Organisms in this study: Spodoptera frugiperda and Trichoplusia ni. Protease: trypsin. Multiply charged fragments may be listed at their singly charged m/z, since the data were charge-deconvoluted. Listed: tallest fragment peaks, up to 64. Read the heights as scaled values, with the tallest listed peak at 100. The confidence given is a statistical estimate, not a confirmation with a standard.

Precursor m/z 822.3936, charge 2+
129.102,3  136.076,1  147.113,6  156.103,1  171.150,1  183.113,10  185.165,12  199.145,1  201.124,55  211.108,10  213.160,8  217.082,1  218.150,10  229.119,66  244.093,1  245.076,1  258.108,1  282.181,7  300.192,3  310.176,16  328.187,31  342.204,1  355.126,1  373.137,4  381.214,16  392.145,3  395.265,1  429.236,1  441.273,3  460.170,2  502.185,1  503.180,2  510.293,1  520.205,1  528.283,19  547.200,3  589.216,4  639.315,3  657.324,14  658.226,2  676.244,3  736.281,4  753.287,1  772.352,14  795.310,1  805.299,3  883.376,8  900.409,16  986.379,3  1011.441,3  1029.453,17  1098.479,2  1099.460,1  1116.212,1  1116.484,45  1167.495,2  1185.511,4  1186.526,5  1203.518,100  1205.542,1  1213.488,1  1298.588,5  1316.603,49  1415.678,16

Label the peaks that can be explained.
y(1)-H2O 129.102
immonium Y 136.076
y(1) 147.113
internal-VV-CO 171.150
internal-VL-CO 185.165
internal-VV 199.145
a(2) 201.124
b(2)-H2O 211.108
internal-VL 213.160
internal-SE 217.082
y(2) 218.150
b(2) 229.119
internal-QD 244.093
internal-DE 245.076
internal-EQ 258.108
a(3) 300.192
b(3)-H2O 310.176
b(3) 328.187
internal-EQD-H2O 355.126
internal-EQD 373.137
y(3) 381.214
internal-DEF 392.145
b(4) 441.273
internal-SEQD 460.170
b(5)-H2O 510.293
internal-QDEF 520.205
y(4) 528.283
y(5)-H2O 639.315
y(5) 657.324
y(6) 772.352
y(7)-NH3 883.376
y(7) 900.409
y(8)-H2O 1011.441
y(8) 1029.453
y(10)-H2O 1185.511
y(10) 1203.518
y(11)-H2O 1298.588
y(11) 1316.603
y(12) 1415.678

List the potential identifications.
EVVLSSEQDEFYAK, probability 99%

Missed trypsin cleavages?
Missed sites: 0.